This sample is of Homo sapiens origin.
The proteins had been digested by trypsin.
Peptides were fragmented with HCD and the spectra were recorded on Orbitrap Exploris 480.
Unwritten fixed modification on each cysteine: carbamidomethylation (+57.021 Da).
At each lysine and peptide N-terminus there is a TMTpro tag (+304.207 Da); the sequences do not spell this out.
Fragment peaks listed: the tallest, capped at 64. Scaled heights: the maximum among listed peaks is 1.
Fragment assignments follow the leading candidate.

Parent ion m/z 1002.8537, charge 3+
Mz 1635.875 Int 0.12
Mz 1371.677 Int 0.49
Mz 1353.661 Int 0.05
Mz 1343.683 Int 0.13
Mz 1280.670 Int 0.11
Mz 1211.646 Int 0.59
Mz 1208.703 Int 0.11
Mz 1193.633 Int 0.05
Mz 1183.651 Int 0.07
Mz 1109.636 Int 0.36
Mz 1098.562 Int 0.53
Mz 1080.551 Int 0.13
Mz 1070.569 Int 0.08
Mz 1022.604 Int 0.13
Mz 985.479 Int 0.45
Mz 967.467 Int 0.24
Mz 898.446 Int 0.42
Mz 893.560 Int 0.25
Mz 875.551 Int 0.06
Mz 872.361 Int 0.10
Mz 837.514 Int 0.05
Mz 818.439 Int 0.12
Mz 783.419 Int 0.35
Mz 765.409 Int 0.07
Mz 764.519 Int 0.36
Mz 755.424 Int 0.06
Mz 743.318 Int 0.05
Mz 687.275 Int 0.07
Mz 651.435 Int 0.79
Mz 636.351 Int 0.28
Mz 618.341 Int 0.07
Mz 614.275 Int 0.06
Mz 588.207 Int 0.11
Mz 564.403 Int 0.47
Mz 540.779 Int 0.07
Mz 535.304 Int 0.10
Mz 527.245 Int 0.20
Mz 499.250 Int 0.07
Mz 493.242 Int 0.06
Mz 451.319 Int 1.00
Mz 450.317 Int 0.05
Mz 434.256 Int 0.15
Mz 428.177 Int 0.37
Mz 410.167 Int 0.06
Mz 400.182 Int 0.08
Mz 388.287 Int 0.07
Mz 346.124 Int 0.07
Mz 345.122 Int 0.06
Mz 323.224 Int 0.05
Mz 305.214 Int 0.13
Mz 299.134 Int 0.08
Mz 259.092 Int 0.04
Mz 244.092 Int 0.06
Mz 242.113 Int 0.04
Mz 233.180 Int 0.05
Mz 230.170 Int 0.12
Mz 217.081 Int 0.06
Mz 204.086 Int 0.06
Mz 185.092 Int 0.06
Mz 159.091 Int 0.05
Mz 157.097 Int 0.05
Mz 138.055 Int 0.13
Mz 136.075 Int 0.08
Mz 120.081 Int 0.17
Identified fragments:
* 451.319 = y1
* 564.403 = y2
* 651.435 = y3
* 764.519 = y4
* 893.560 = y5
* 1022.604 = y6
* 1109.636 = y7
* 1208.703 = y8
* 1635.875 = y13
* 818.439 = y13^2
* 434.256 = b1
* 535.304 = b2
* 636.351 = b3
* 783.419 = b4
* 898.446 = b5
* 985.479 = b6
* 1098.562 = b7
* 1211.646 = b8
* 1371.677 = b9
* 875.551 = y5-H2O
* 618.341 = b3-H2O
* 765.409 = b4-H2O
* 967.467 = b6-H2O
* 1080.551 = b7-H2O
* 1193.633 = b8-H2O
* 1353.661 = b9-H2O
* 755.424 = a4
* 1070.569 = a7
* 1183.651 = a8
* 1343.683 = a9
* 157.097 = int. PS-CO
* 185.092 = int. PS
* 217.081 = int. SE
* 242.113 = int. PSG
* 244.092 = int. GGE
* 259.092 = int. EE
* 299.134 = int. PSGG
* 345.122 = int. CPS
* 346.124 = int. SEE
* 428.177 = int. PSGGE
* 527.245 = int. PSGGEV
* 120.081 = imm F
* 305.214 = cleaved tag
Shortlist:
1. ETTFN(deam)SLLCPSGGEVSEELSLK, probability 99%
Modified residues: deamidation on N5
Molecular formula: C118[13C]14H214N26[15N]4O46S
Bond coverage: 17 of 21
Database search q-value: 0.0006
Source protein: Alpha-2-macroglobulin (A2M, P01023)
Location: 913-934
Protein's organism: Homo sapiens
Neutral mass: 3005.539 Da
Stretches of unproven order: P10-E14